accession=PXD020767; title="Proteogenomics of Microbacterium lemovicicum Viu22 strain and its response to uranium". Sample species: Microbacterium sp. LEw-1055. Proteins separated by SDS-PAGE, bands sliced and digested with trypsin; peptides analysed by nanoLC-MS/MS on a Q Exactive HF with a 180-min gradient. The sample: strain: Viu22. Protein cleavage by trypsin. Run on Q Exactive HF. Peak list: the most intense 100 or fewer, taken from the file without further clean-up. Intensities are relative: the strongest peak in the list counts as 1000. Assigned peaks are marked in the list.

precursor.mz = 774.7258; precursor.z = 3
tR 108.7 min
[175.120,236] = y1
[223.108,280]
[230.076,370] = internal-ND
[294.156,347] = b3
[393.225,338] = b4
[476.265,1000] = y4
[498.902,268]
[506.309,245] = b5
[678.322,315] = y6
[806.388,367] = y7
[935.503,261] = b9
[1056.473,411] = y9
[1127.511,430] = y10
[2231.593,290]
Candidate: GVHVITVNDFLASYQSDLMGR
Estimated probability: 99%
Elemental formula: C102H160N28O32S; Calculated mass: 2321.1474 Da; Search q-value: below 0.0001; Precursor neutral mass: 2321.156 Da; Order taken from the database: G1-H3, T6-D9, F10-L11, S13-Y14, S16-D17, L18-G20